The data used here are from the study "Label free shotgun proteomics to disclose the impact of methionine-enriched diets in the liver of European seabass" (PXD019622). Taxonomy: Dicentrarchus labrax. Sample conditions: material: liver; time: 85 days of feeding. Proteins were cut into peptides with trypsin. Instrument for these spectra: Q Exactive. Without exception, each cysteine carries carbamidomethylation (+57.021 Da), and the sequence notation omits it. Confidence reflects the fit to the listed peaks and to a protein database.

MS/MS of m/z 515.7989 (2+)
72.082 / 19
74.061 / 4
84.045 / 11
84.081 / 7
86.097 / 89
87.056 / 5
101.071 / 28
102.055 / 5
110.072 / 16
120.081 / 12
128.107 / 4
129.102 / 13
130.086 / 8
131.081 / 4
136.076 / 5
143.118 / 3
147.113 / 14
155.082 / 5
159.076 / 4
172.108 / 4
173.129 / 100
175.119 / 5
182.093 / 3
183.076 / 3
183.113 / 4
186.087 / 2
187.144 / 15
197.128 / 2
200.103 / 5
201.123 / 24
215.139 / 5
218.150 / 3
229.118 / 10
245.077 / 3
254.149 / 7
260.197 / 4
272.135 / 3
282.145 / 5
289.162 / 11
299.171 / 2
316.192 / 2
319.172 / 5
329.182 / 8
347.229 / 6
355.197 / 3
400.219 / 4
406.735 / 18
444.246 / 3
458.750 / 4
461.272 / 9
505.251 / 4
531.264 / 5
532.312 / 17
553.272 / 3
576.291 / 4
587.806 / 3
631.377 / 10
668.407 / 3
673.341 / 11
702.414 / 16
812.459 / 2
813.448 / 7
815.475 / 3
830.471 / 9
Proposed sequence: SIQAVANSLK (0.99)
Modifications: none
Calculated monoisotopic mass: 1029.5819 Da
Precursor mass error: +1.3 ppm
Intensity explained: 71%
Backbone bonds with an ion: 8 of 9
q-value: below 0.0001
Order not fixed by the main ion series: S1-I2
Peak annotations: a2 = 173.129, Imm-L/I = 86.097, Imm-Q = 101.071, b2 = 201.123, Imm-V = 72.082, y8-H2O^2+ = 406.735, y5 = 532.312, y7 = 702.414, y1 = 147.113, y1-H2O = 129.102, Imm-Q-NH3 = 84.045, y6 = 631.377, y8 = 830.471, y4 = 461.272, y1-NH3 = 130.086, b3 = 329.182, y8-NH3 = 813.448, Imm-K-NH3 = 84.081, y3 = 347.229, Imm-N = 87.056, internal QA = 200.103, y2 = 260.197, internal QA-CO = 172.108, b4 = 400.219, b2-H2O = 183.113, y4-NH3 = 444.246, y8-H2O = 812.459, internal QAV = 299.171, internal AN = 186.087, y6^2+ = 316.192